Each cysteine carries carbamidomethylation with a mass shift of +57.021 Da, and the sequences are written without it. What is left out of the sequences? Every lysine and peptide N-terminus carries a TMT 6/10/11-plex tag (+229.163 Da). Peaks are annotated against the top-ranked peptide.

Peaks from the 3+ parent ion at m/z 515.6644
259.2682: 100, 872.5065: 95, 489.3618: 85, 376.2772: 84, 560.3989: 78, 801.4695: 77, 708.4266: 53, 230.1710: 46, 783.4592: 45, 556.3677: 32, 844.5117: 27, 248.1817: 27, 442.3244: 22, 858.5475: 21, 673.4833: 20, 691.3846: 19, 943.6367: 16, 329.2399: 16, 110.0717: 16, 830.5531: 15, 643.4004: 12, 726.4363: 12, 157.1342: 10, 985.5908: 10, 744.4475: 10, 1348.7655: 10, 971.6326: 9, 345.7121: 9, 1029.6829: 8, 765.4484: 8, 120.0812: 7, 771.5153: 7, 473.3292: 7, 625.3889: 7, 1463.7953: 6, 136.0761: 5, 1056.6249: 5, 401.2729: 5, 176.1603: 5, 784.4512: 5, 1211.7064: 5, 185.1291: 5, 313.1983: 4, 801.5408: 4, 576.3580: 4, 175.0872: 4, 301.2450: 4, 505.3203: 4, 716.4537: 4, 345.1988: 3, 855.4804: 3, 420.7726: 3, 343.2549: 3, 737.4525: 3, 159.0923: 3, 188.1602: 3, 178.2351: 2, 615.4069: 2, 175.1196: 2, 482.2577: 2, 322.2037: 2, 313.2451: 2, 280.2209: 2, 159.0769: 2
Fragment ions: 376.2772 is y1, 489.3618 is y2, 560.3989 is y3, 673.4833 is y4, 801.5408 is y6, 401.2729 is y6²⁺, 329.2399 is b1, 442.3244 is b2, 556.3677 is b3, 643.4004 is b4, 744.4475 is b5, 801.4695 is b6, 872.5065 is b7, 985.5908 is b8, 1056.6249 is b9, 625.3889 is b4-H2O, 726.4363 is b5-H2O, 783.4592 is b6-H2O, 855.4804 is b7-NH3, 301.2450 is a1, 615.4069 is a4, 716.4537 is a5, 844.5117 is a7, 157.1342 is internal AL-CO, 159.0769 is internal TG, 185.1291 is internal AL, 230.1710 is whole tag
Shortlist: {"VLNSTGALALK": "almost certain, 99%"}
Mods: only the fixed ones
Mass error: +0.7 ppm
Organism: Bacillus subtilis
Stretches of unproven order: none

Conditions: Taxonomy: Bacillus subtilis PY79. Recorded for this sample: strain: PY79; material: mature spores; extract: high pH reversed-phase peptide fraction; fraction: 7. The protein sample was treated with trypsin for digestion. Which instrument? Orbitrap Fusion.